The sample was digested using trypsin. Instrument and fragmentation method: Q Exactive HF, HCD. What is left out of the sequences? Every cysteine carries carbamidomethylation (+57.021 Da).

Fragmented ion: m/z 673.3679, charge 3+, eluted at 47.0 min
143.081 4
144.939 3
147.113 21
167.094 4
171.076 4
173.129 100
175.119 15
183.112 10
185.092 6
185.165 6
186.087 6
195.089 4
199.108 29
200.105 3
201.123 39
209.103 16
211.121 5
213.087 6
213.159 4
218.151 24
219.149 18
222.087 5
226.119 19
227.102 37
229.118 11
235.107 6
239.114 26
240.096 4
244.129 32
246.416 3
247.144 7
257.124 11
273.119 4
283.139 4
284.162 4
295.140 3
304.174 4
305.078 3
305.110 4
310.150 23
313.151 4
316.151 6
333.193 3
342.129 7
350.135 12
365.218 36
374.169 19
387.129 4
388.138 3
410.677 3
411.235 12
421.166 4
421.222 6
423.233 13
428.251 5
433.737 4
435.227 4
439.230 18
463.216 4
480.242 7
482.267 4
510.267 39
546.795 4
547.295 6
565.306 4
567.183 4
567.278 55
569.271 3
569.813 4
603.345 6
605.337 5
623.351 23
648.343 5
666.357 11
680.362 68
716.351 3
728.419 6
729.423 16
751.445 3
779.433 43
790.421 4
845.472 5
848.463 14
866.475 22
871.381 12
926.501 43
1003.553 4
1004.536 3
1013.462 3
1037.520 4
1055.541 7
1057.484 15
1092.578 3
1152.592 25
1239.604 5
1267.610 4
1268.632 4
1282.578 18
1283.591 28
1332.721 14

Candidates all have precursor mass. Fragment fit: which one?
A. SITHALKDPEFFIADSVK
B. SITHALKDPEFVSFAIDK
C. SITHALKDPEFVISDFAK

Choose C, SITHALKDPEFVISDFAK.

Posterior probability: 0.90
Peak identities: 147.113 [y1]; 173.129 [a2]; 183.112 [y3^2]; 185.092 [int DP-28]; 185.165 [int VI-28]; 199.108 [int PE-28]; 201.123 [b2]; 209.103 [int HA]; 211.121 [int TH-28]; 213.087 [int DP]; 213.159 [int VI]; 218.151 [y2]; 219.149 [int FV-28]; 227.102 [int PE]; 239.114 [int TH]; 244.129 [int KD]; 247.144 [int FV]; 284.162 [b3-18]; 310.150 [int THA]; 316.151 [int ISD]; 342.129 [int DPE]; 350.135 [int SDF]; 365.218 [y3]; 374.169 [int PEF]; 411.235 [a4]; 421.222 [b4-18]; 423.233 [int ITHA]; 428.251 [int ALKD]; 433.737 [b8^2]; 439.230 [b4]; 463.216 [y4-17]; 480.242 [y4]; 482.267 [b9^2]; 510.267 [b5]; 567.278 [y5]; 605.337 [b6-18]; 623.351 [b6]; 680.362 [y6]; 751.445 [b7]; 779.433 [y7]; 790.421 [y14^2]; 848.463 [b8-18]; 866.475 [b8]; 926.501 [y8]; 1037.520 [y9-18]; 1055.541 [y9]; 1092.578 [b10]; 1152.592 [y10]; 1267.610 [y11]